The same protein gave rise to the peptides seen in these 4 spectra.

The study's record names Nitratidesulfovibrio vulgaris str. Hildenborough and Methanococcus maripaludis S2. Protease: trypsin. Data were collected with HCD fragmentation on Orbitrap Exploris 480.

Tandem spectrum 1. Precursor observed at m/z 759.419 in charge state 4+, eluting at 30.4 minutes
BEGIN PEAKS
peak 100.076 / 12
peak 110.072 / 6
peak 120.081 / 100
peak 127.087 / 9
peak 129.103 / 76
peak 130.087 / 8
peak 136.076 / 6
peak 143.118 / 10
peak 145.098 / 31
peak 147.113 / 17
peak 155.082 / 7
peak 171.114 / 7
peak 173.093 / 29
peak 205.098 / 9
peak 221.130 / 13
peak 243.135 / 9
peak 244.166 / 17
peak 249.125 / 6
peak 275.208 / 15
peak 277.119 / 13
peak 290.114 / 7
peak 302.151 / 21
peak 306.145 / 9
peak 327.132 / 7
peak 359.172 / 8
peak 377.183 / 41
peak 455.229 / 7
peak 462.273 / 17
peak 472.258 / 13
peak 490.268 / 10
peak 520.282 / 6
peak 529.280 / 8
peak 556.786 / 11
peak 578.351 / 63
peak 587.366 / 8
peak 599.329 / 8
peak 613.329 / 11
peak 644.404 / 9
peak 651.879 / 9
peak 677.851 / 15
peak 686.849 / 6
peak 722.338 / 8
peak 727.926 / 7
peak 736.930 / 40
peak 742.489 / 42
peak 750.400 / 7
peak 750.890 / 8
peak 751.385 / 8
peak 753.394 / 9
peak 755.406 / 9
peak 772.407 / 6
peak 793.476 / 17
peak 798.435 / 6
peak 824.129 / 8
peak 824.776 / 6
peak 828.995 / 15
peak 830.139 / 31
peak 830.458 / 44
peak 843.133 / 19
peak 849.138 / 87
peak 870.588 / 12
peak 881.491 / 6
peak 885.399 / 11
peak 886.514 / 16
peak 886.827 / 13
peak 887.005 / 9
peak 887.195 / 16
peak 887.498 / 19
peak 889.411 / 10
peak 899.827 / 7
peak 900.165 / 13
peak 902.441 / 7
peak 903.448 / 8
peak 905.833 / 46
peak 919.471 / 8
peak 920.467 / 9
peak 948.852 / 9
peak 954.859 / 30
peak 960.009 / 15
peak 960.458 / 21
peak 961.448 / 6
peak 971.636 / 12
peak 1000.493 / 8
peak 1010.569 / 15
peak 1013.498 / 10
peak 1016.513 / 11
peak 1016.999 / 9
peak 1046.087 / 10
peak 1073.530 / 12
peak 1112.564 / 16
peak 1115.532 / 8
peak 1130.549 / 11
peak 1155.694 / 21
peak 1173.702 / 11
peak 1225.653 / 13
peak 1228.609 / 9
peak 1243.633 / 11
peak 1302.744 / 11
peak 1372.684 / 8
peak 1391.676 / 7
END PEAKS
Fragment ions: 120.081 = Imm-F; 129.103 = y1-H2O+; 130.087 = y1-NH3+; 143.118 = internal GI-CO; 145.098 = a2+; 147.113 = y1+; 155.082 = b2-H2O+; 171.114 = internal GI; 173.093 = b2+; 205.098 = internal FG; 221.130 = internal TF-CO; 243.135 = internal IE; 249.125 = internal TF; 275.208 = y2+; 302.151 = b3-H2O+; 306.145 = internal TFG; 327.132 = internal GPGD; 359.172 = b4-H2O+; 377.183 = b4+; 462.273 = a5+; 472.258 = b5-H2O+; 490.268 = b5+; 529.280 = b6-H2O+; 578.351 = y10-H2O++; 587.366 = y10++; 651.879 = y11++; 727.926 = y13-H2O++; 736.930 = y13++; 742.489 = y7+; 793.476 = y14++; 828.995 = y15++; 830.139 = y23+++; 849.138 = y24+++; 870.588 = y8+; 886.514 = y16++; 886.827 = y25+++; 905.833 = y26+++; 954.859 = y27+++; 971.636 = y9+; 1010.569 = y18++; 1046.087 = y19++; 1155.694 = y10-H2O+; 1173.702 = y10+; 1302.744 = y11+
Hits: {"ATFGIGPGDKATFDALGIEW[Oxidation]TKPVGTIKK": 0.90}

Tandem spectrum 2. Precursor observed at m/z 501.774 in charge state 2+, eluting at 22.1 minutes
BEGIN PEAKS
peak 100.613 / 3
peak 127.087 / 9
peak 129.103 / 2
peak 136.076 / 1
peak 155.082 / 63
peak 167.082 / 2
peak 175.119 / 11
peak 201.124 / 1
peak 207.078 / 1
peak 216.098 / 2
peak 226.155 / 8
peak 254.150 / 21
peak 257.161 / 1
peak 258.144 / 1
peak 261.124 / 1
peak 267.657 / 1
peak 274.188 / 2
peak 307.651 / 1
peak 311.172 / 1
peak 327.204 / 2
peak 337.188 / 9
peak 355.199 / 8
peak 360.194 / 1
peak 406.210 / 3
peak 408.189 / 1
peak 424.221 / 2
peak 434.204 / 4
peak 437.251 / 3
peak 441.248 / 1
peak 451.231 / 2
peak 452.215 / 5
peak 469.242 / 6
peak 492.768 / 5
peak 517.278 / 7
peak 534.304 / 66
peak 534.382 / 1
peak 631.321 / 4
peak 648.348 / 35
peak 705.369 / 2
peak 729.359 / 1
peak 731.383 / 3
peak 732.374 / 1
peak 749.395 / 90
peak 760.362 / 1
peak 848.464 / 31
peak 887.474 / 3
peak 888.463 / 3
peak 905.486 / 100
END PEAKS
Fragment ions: 127.087 = a2+; 136.076 = Imm-Y; 155.082 = b2+; 175.119 = y1+; 201.124 = internal VT; 216.098 = internal TN; 226.155 = a3+; 254.150 = b3+; 257.161 = y2-NH3+; 258.144 = internal GVT; 261.124 = internal PY; 267.657 = y4++; 274.188 = y2+; 327.204 = a4+; 337.188 = b4-H2O+; 355.199 = b4+; 360.194 = internal PYV; 437.251 = y3+; 441.248 = a5+; 451.231 = b5-H2O+; 452.215 = b5-NH3+; 469.242 = b5+; 492.768 = precursor-H2O++; 517.278 = y4-NH3+; 534.304 = y4+; 631.321 = y5-NH3+; 648.348 = y5+; 729.359 = b7+; 731.383 = y6-H2O+; 732.374 = y6-NH3+; 749.395 = y6+; 848.464 = y7+; 887.474 = y8-H2O+; 888.463 = y8-NH3+; 905.486 = y8+
Hits: {"PGVTNPYVR": 0.99}

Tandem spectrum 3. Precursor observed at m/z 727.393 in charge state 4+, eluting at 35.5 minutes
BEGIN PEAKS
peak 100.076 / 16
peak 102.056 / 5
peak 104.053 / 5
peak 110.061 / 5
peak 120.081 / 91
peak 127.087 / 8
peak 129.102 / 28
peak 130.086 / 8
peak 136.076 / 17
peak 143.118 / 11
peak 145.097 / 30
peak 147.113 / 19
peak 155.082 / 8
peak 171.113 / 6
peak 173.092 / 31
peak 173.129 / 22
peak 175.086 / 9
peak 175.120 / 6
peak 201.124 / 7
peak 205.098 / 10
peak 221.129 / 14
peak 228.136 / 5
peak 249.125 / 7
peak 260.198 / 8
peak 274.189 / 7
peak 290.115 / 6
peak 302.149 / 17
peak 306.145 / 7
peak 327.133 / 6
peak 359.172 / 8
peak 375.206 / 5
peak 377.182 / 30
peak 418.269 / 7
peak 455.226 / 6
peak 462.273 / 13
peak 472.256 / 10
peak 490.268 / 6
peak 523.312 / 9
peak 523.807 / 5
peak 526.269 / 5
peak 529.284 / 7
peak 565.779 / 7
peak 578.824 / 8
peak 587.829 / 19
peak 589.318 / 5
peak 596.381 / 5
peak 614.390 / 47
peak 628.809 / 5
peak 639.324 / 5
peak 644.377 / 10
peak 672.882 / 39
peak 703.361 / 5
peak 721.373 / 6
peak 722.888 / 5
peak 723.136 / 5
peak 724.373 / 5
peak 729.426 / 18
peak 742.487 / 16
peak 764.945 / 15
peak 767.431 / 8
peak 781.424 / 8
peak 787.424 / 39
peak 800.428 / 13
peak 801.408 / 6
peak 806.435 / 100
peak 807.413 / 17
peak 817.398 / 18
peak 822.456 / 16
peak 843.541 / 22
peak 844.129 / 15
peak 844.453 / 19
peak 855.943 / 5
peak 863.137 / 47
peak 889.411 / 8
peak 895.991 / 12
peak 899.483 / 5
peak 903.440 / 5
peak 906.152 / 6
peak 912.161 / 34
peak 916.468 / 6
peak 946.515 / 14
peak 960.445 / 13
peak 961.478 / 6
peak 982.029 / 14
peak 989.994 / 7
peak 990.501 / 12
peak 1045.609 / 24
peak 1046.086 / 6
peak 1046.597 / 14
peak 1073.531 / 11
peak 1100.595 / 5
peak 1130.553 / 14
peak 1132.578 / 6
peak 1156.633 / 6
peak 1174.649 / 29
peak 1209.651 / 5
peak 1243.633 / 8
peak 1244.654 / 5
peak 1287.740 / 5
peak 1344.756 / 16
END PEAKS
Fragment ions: 102.056 = Imm-E; 120.081 = Imm-F; 129.102 = y1-H2O+; 130.086 = y1-NH3+; 143.118 = internal GI-CO; 145.097 = a2+; 147.113 = y1+; 155.082 = b2-H2O+; 171.113 = internal GI; 173.092 = b2+; 201.124 = y4-NH3++; 205.098 = internal FG; 221.129 = internal TF-CO; 228.136 = internal GIG; 249.125 = internal TF; 260.198 = y2+; 302.149 = b3-H2O+; 306.145 = internal TFG; 327.133 = internal GPGD; 359.172 = b4-H2O+; 375.206 = internal FGIG; 377.182 = b4+; 418.269 = y4+; 462.273 = a5+; 472.256 = b5-H2O+; 490.268 = b5+; 523.312 = y9++; 529.284 = b6-H2O+; 578.824 = y10-H2O++; 587.829 = y10++; 596.381 = y6-H2O+; 614.390 = y6+; 644.377 = y11++; 672.882 = y12++; 722.888 = precursor-H2O++++; 723.136 = precursor-NH3++++; 729.426 = y13++; 742.487 = y7+; 764.945 = y14++; 787.424 = y22+++; 801.408 = b17-H2O++; 806.435 = y23+++; 822.456 = y15++; 843.541 = y8+; 844.129 = y24+++; 863.137 = y25+++; 895.991 = y16++; 912.161 = y26+++; 946.515 = y17++; 982.029 = y18++; 1045.609 = y9+; 1046.086 = y19++; 1156.633 = y10-H2O+; 1174.649 = y10+; 1287.740 = y11+; 1344.756 = y12+
Hits: {"ATFGIGPGDKATFDALGIEW[Oxidation]TKPVGTIK": 0.90}

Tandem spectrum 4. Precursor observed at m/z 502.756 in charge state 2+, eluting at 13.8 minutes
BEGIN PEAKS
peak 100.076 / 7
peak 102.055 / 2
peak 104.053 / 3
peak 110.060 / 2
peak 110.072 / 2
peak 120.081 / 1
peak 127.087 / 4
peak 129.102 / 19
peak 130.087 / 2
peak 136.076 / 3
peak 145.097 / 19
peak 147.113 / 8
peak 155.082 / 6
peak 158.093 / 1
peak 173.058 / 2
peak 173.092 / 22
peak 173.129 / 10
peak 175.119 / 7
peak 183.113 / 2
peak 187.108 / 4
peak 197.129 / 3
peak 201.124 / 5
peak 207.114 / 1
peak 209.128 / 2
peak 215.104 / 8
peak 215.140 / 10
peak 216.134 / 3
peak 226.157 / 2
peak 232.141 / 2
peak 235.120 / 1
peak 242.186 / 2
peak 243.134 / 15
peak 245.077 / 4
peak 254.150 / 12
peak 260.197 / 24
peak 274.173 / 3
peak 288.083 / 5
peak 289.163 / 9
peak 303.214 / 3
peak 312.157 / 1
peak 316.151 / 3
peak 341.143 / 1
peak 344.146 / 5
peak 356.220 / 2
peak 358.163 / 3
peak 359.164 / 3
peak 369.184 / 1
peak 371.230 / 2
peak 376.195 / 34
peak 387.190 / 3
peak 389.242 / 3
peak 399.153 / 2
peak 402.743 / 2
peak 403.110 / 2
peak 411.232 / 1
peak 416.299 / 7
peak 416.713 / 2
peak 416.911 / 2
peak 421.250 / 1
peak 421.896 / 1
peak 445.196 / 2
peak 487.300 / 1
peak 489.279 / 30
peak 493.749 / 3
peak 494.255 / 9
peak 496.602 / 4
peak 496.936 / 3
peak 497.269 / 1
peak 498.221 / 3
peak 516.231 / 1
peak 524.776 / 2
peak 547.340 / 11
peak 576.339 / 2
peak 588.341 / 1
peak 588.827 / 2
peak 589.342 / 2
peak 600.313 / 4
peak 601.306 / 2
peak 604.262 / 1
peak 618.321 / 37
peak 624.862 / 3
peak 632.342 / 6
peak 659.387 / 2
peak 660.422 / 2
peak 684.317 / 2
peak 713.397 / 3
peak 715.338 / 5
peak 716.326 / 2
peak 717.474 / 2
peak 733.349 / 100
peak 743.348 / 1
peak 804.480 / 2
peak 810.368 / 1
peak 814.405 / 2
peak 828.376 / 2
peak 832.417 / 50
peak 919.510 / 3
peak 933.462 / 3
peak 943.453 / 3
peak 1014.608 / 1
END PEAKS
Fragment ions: 102.055 = Imm-E; 145.097 = a2+; 155.082 = b2-H2O+; 158.093 = y1-NH3+; 173.092 = b2+; 173.129 = internal TV-CO; 175.119 = y1+; 183.113 = internal TV-H2O; 187.108 = internal VD-CO; 201.124 = internal TV; 215.104 = internal VD; 215.140 = internal EL-CO; 232.141 = y2+; 243.134 = internal EL; 245.077 = internal DE; 254.150 = b3-H2O+; 289.163 = y3+; 316.151 = internal TVD; 344.146 = internal VDE; 358.163 = internal DEL; 359.164 = y4-NH3+; 376.195 = y4+; 387.190 = b4+; 416.713 = y8++; 445.196 = internal TVDE; 489.279 = y5+; 493.749 = precursor-H2O++; 498.221 = b5-H2O+; 516.231 = b5+; 600.313 = y6-H2O+; 618.321 = y6+; 715.338 = y7-H2O+; 716.326 = y7-NH3+; 733.349 = y7+; 814.405 = y8-H2O+; 832.417 = y8+; 933.462 = y9+
Hits: {"ATVDELSGGR": 0.99}

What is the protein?
5,10-methylenetetrahydromethanopterin reductase (mer, Q6M159, Methanococcus maripaludis).

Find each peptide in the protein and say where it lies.
PGVTNPYVR (60-68), ATVDELSGGR (78-87), ATFGIGPGDKATFDALGIEWTKPVGTIK (88-115), ATFGIGPGDKATFDALGIEWTKPVGTIKK (88-116).

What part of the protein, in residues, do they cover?
48 of 320 residues covered (15%).